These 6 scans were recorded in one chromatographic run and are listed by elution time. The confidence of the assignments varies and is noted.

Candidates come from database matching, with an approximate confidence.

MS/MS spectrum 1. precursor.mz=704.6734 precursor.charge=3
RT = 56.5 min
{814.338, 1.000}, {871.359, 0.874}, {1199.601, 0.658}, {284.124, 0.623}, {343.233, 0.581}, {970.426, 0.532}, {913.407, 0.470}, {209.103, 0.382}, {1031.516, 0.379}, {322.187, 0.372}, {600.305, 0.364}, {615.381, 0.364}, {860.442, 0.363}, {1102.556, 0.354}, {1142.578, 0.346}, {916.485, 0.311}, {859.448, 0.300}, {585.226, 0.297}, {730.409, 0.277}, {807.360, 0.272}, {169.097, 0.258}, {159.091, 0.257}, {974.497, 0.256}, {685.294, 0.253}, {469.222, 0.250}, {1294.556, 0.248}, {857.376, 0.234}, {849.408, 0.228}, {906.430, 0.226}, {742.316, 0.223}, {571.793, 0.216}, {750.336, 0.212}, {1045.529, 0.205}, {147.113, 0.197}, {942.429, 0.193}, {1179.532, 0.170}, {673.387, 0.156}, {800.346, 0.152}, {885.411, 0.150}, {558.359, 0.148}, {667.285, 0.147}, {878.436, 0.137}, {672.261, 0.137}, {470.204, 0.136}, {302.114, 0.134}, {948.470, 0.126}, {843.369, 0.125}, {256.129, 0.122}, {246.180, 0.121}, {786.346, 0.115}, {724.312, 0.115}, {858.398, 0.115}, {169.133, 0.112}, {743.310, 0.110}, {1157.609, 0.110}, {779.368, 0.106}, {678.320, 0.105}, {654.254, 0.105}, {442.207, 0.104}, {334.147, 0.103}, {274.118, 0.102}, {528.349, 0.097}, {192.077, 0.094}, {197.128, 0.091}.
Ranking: {"AHLM(ox)SEEVPADWDSK(cam)PVK": 0.75}
Explained peaks: 147.113: y1 +K | 246.180: y2 +V | 343.233: y3 +P | 528.349: y4 +K(cam) | 615.381: y5 +S | 730.409: y6 +D | 916.485: y7 +W | 1031.516: y8 +D | 1102.556: y9 +A | 1199.601: y10 +P | 600.305: y10^2 | 209.103: b2 +AH | 322.187: b3 +L | 469.222: b4 +M(ox) | 685.294: b6 +SE | 814.338: b7 +E | 913.407: b8 +V | 667.285: b6-H2O | 334.147: b6-H2O^2 | 750.336: b7-CH4SO | 849.408: b8-CH4SO | 786.346: a7 | 885.411: a8 | 169.097: internal-PA | 169.133: internal-VP-CO | 197.128: internal-VP | 274.118: internal-DW-CO | 284.124: internal-PAD | 302.114: internal-DW | 470.204: internal-PADW | 585.226: internal-PADWD | 672.261: internal-PADWDS | 159.091: W immonium

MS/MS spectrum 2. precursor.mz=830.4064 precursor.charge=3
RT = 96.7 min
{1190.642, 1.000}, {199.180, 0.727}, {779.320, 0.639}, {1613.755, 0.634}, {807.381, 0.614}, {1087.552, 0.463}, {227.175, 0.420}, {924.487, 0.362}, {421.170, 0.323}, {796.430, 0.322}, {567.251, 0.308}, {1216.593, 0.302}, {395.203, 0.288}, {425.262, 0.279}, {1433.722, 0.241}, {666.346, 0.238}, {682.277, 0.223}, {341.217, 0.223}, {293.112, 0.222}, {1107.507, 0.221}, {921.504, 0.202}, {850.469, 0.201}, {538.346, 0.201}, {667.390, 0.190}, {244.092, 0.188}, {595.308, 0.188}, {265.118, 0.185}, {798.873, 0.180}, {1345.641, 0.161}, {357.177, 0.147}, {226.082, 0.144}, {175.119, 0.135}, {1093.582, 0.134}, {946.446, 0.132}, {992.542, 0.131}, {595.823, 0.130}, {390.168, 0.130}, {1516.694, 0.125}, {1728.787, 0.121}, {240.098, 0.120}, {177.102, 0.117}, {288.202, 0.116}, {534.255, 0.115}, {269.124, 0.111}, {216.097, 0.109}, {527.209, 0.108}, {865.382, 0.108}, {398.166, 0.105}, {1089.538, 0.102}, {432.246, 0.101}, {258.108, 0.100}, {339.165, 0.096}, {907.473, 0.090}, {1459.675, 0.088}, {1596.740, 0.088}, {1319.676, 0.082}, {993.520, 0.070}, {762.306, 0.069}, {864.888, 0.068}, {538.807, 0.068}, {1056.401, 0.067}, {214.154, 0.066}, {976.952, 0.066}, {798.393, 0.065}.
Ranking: {"IIYEQIDPGNEEYQEEIHLR picked at isotope +1": 0.99}
Mods: none
Formula: C110H166N28O38
Bond coverage: 15 of 19
Source protein: Uncharacterized protein (MEDL_13416, A0A8S3QPY0)
Residues whose order the peaks leave open: Y3-I6
Explained peaks: 175.119: y1 +R | 288.202: y2 +L | 425.262: y3 +H | 538.346: y4 +I | 667.390: y5 +E | 796.430: y6 +E | 924.487: y7 +Q | 1087.552: y8 +Y | 1216.593: y9 +E | 1345.641: y10 +E | 1459.675: y11 +N | 1516.694: y12 +G | 1613.755: y13 +P | 807.381: y13^2 | 1728.787: y14 +D | 864.888: y14^2 | 227.175: b2 +II | 1596.740: y13-NH3 | 798.873: y13-NH3^2 | 976.952: y16-NH3^2 | 199.180: a2 | 216.097: internal-NE-CO | 226.082: internal-NE-H2O | 240.098: internal-EQ-H2O | 244.092: internal-NE | 258.108: internal-EQ | 265.118: internal-YE-CO | 269.124: internal-PGN | 293.112: internal-YE | 357.177: internal-QID | 398.166: internal-PGNE | 421.170: internal-YEQ | 527.209: internal-PGNEE | 534.255: internal-IYEQ | 865.382: y14^2 iso1

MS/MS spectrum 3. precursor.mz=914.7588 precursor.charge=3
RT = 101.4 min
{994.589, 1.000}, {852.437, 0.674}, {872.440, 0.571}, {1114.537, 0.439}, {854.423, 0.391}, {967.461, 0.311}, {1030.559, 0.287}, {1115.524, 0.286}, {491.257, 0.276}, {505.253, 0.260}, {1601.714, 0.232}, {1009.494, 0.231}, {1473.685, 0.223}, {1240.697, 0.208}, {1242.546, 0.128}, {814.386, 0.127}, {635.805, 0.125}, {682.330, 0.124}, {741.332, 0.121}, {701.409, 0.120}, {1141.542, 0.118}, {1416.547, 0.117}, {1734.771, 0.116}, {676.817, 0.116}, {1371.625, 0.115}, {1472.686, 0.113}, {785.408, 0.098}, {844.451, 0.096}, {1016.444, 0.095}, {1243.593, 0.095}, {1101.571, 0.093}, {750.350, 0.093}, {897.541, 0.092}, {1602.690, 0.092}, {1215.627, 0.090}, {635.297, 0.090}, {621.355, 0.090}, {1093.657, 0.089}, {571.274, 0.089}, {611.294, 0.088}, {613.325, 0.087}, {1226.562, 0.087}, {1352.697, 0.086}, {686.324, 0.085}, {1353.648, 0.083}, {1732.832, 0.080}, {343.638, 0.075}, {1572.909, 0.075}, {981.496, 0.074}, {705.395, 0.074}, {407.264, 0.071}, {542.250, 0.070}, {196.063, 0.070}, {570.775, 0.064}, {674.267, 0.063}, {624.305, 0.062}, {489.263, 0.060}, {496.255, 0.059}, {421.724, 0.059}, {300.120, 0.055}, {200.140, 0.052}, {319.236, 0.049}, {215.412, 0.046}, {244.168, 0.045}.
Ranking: {"VLREDTASHMETEQFDGIAC(cam)YLR picked at isotope +1": 0.99}
Mods: carbamidomethylation on C20
Formula: C116H181N33O40S2
Bond coverage: 13 of 22
Source protein: Uncharacterized protein (MEDL_44319, A0A8S3TJ10)
Residues whose order the peaks leave open: V1-D5, T6-A7, G17-I18, C20-R23
Explained peaks: 611.294: y4 | 682.330: y5 +A | 852.437: y7 +GI | 967.461: y8 +D | 1114.537: y9 +F | 1371.625: y11 +EQ | 686.324: y11^2 | 1472.686: y12 +T | 1601.714: y13 +E | 613.325: b5 | 785.408: b7 +TA | 872.440: b8 +S | 1009.494: b9 +H | 505.253: b9^2 | 570.775: b10^2 +M | 635.297: b11^2 +E | 750.350: b13^2 +TE | 854.423: b8-H2O | 496.255: b9-H2O^2 | 676.817: b12-H2O^2 | 741.332: b13-H2O^2 | 844.451: a8 | 571.274: b10^2 iso1 | 1473.685: y12 iso1

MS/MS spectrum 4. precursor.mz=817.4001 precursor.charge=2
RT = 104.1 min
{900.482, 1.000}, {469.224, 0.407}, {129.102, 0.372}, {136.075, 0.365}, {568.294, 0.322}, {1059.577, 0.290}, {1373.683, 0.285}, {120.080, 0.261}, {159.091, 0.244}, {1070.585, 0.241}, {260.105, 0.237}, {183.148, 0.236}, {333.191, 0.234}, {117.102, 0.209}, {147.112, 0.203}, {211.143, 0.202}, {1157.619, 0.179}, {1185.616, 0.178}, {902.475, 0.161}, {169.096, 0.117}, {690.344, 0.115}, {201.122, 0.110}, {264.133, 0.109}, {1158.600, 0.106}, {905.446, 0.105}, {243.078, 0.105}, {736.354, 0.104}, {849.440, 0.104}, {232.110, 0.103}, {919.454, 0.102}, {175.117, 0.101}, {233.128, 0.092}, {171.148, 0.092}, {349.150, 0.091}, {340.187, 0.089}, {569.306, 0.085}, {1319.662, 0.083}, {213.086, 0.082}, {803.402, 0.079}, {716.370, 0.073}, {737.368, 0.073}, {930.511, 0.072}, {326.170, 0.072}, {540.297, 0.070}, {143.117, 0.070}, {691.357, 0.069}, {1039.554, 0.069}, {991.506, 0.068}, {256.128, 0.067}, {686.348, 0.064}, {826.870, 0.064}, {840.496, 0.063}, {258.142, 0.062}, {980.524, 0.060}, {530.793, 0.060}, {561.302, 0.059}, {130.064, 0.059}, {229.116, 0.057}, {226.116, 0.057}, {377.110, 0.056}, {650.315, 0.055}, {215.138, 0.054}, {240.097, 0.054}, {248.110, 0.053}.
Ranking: {"VC(cam)SESGLPIEEVWK picked at isotope +1": 0.99}
Mods: carbamidomethylation on C2
Formula: C72H113N17O24S
Bond coverage: 8 of 13
Residues whose order the peaks leave open: V1-C2, S3-E4, G6-L7, P8-I9, E11-V12
Explained peaks: 147.112: y1 +K | 333.191: y2 +W | 561.302: y4 +EV | 690.344: y5 +E | 900.482: y7 +PI | 1070.585: y9 +GL | 1157.619: y10 +S | 1373.683: y12 +SE | 260.105: b2 +VC(cam) | 129.102: y1-H2O | 232.110: a2 | 258.142: internal-SGL | 340.187: internal-PIE | 377.110: internal-C(cam)SE | 568.294: internal-PIEEV | 159.091: W immonium

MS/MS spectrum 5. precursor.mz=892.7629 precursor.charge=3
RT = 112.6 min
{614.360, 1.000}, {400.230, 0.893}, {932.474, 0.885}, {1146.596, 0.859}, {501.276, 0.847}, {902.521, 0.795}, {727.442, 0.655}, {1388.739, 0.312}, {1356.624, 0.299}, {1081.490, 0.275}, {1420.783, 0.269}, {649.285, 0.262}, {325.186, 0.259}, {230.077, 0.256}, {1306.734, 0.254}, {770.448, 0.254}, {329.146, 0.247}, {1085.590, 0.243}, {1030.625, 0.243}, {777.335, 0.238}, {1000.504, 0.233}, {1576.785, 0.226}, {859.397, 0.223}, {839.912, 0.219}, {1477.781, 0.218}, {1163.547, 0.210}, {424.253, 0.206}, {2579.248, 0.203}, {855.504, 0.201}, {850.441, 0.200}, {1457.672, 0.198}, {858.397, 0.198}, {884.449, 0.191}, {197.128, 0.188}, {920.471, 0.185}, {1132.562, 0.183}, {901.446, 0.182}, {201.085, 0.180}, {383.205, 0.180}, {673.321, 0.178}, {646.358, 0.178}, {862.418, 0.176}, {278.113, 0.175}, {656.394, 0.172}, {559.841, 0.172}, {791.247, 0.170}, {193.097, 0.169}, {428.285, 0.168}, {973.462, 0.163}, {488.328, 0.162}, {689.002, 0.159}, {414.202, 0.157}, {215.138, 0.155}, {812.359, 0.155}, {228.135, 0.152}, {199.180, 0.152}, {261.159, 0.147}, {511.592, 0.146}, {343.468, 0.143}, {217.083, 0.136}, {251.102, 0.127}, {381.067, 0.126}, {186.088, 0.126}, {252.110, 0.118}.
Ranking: {"YSSDPVQVLQDNEDTEQILTPQR picked at isotope +1": 0.50, "YSSDPVQVLQDN(deam)EDTEQILTPQR": 0.30, "YSSDPVQVLQ(deam)DNEDTEQILTPQR": 0.05}
Source protein: Receptor protein-tyrosine kinase (MEDL_55070, A0A8S3UNZ7)
Explained peaks for the first candidate: 400.230: y3 +PQR | 501.276: y4 +T | 614.360: y5 +L | 727.442: y6 +I | 855.504: y7 +Q | 1085.590: y9 +TE | 251.102: b2 +YS | 649.285: b6 | 777.335: b7 +Q | 383.205: y3-NH3 | 858.397: b8-H2O | 325.186: internal-PVQ | 424.253: internal-PVQV | 859.397: b8-H2O iso1

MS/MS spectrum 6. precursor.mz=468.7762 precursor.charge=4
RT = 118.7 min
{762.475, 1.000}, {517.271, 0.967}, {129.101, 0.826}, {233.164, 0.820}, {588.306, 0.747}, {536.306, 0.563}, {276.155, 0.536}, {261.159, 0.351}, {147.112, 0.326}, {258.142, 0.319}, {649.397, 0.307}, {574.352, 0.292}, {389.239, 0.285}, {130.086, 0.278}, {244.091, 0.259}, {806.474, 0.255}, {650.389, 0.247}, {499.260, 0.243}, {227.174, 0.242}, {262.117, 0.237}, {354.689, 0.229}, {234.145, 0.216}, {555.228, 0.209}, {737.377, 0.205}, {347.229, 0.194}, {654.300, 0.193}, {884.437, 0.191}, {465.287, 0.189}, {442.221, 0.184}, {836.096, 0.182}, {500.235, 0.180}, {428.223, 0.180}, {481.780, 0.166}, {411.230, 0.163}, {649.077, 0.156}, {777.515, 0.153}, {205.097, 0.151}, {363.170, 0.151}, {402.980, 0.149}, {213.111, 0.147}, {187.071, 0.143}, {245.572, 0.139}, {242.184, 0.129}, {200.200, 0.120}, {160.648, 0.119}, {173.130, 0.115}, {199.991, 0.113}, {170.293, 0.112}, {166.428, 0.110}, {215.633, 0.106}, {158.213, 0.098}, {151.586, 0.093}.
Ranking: {"IFGGEIKNHILLFLEK picked at isotope +1": 0.85}
Mods: none
Formula: C90H143N21O22
Bond coverage: 7 of 15
Source protein: Protein disulfide-isomerase (MEDL_49254, A0A8S3TYR7)
Residues whose order the peaks leave open: I1-F2, G3-I10
Explained peaks: 147.112: y1 +K | 276.155: y2 +E | 389.239: y3 +L | 536.306: y4 +F | 649.397: y5 +L | 762.475: y6 +L | 261.159: b2 +IF | 129.101: y1-H2O | 130.086: y1-NH3 | 258.142: y2-H2O | 233.164: a2 | 244.091: internal-GGE | 262.117: internal-FGG

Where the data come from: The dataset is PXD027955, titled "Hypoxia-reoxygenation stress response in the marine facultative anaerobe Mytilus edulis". The sample comes from Mytilus edulis. Sample conditions: material: digestive gland mitochondria; extract: phosphoprotein enrichment; treatment: hypoxia-reoxygenation (10 min anoxia, 15 min reoxygenation). enzyme=trypsin. The mass spectrometer used for acquisition was Q Exactive.